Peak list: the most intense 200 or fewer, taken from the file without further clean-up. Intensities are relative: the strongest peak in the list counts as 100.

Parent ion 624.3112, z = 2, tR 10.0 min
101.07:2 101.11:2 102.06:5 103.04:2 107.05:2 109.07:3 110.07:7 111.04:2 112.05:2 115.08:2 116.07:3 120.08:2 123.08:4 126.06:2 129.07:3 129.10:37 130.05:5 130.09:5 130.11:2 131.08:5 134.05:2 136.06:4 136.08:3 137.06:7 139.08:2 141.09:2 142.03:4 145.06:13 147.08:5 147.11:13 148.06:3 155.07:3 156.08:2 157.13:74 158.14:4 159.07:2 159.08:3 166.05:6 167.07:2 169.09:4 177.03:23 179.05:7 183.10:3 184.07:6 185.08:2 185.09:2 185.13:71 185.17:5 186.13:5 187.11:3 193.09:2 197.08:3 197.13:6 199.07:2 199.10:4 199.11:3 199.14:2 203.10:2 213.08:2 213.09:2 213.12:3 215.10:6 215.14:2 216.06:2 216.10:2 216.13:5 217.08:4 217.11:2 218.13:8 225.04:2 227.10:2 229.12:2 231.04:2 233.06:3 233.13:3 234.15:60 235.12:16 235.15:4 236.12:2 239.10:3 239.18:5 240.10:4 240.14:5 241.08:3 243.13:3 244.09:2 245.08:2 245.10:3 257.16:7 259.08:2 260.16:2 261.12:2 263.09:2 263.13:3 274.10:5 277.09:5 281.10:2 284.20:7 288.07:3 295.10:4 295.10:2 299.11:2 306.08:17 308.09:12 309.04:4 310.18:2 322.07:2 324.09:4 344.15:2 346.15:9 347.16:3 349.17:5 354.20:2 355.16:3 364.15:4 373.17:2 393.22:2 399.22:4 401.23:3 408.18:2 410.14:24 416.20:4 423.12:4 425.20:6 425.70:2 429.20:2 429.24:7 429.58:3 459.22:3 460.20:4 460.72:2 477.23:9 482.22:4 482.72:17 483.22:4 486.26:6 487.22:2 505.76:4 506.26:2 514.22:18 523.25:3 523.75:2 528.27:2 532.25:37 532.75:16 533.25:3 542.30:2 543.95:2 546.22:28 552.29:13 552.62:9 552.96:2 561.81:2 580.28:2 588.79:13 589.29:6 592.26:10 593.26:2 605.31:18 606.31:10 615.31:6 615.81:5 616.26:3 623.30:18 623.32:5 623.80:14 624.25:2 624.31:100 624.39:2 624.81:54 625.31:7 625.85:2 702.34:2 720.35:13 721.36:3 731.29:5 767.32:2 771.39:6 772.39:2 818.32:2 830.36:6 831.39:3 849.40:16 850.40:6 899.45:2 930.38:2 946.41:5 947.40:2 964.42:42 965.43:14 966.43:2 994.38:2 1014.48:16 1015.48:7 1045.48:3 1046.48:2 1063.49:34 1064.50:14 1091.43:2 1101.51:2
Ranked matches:
  ALVDEKDQDSK	almost certain, 99%
Mods: none; Chemical formula: C51H86N14O22; Monoisotopic mass: 1246.6041 Da; Precursor mass error: +3.0 ppm; Intensity explained: 58%; Bonds covered: 10 of 10; Organism: Mus musculus; Precursor neutral mass: 1246.608 Da; Residues whose order the peaks leave open: none
Labelled peaks:
Q immonium: 101.07
K immonium: 101.11
E immonium: 102.06
y1-H2O: 129.10
y1-NH3: 130.09
y1-H2O isotope: 130.11
y1: 147.11
a2: 157.13
a2 isotope: 158.14
b2: 185.13
b2 isotope: 186.13
int VD-CO: 187.11
int VD: 215.10
int DQ-CO: 216.10
y2-H2O: 216.13
y2: 234.15
y2 isotope: 235.15
int DQ: 244.09
b3: 284.20
int VDE: 344.15
y3: 349.17
int DEK-H2O: 355.16
int DEK: 373.17
b4: 399.22
y7-H2O 2+: 416.20
y7 2+: 425.20
y7 2+ isotope: 425.70
y4-H2O: 459.22
y4-NH3: 460.20
y4: 477.23
y8 2+: 482.72
y8 2+ isotope: 483.22
int KDQD: 487.22
y9-H2O 2+: 523.25
y9-H2O 2+ isotope: 523.75
b5: 528.27
y9 2+: 532.25
y9 2+ isotope: 532.75
y9 2+ 2nd isotope: 533.25
y10-NH3 2+: 580.28
y10 2+: 588.79
y10 2+ isotope: 589.29
y5: 592.26
y5 isotope: 593.26
precursor-H2O 2+: 615.31
precursor-H2O 2+ isotope: 615.81
precursor 2+: 624.31
precursor 2+ isotope: 624.81
precursor 2+ 2nd isotope: 625.31
y6-H2O: 702.34
y6: 720.35
y6 isotope: 721.36
b7: 771.39
b7 isotope: 772.39
y7-H2O: 831.39
y7: 849.40
y7 isotope: 850.40
b8: 899.45
y8-H2O: 946.41
y8-NH3: 947.40
y8: 964.42
y8 isotope: 965.43
y8 2nd isotope: 966.43
b9: 1014.48
b9 isotope: 1015.48
y9-H2O: 1045.48
y9-H2O isotope: 1046.48
y9: 1063.49
y9 isotope: 1064.50
b10: 1101.51

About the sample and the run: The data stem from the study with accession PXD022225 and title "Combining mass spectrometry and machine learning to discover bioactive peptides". The sample was taken from Mus musculus. Sample details: material: brain; strain: C57BL/KS; genotype: Lepr db/+; health: lean control; time: age 15 weeks. The peptides were analyzed without enzymatic digestion. Spectra were acquired by HCD fragmentation.